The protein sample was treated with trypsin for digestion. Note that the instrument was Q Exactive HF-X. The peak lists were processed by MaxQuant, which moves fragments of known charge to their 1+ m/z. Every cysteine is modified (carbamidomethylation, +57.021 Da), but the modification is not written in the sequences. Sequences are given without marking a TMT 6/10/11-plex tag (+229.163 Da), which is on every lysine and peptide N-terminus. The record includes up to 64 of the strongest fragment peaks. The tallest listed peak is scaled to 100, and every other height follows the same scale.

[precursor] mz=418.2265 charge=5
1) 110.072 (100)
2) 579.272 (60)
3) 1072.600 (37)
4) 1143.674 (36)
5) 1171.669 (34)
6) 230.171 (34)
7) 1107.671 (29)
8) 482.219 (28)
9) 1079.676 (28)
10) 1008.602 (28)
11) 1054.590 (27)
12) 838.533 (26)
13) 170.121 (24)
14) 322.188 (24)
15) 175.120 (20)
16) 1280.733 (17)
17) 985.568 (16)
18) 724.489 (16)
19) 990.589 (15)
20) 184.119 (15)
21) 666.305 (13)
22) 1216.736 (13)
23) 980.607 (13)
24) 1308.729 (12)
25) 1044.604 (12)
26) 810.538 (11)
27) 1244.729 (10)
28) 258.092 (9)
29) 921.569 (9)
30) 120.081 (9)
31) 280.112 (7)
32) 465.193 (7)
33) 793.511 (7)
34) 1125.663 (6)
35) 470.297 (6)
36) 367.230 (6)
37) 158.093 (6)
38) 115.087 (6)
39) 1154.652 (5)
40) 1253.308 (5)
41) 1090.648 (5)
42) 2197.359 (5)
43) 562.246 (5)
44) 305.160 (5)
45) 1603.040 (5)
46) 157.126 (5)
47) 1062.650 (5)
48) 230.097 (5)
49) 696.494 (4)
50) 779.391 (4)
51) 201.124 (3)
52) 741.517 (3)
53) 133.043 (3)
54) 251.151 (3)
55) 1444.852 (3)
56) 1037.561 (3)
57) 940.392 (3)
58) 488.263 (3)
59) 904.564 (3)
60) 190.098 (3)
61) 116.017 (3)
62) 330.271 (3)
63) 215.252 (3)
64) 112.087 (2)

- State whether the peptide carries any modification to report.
  Yes. What should be reported: oxidation on M4.

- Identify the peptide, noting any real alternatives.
  HKNM[Oxidation]SVHLSPCFR
Confidence: very strong
Next best: none

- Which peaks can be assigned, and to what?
  175.120	y(1)
322.188	y(2)
482.219	y(3)
579.272	y(4)
666.305	y(5)
779.391	y(6)
367.230	b(1)
184.119	b(1)++
724.489	b(2)
838.533	b(3)
985.568	b(4)
1072.600	b(5)
1171.669	b(6)
1308.729	b(7)
158.093	y(1)-NH3
305.160	y(2)-NH3
465.193	y(3)-NH3
562.246	y(4)-NH3
921.569	b(4)-CH4SO
1008.602	b(5)-CH4SO
1054.590	b(5)-H2O
1107.671	b(6)-CH4SO
1154.652	b(6)-NH3
1244.729	b(7)-CH4SO
1444.852	b(9)-CH4SO
696.494	a(2)
810.538	a(3)
1044.604	a(5)
1143.674	a(6)
1280.733	a(7)
201.124	int(LS)
230.097	int(PC-CO)
251.151	int(HL)
258.092	int(PC)
110.072	imm. H
112.087	imm. R-NH3
120.081	imm. F
133.043	imm. C(cam)
230.171	tag ion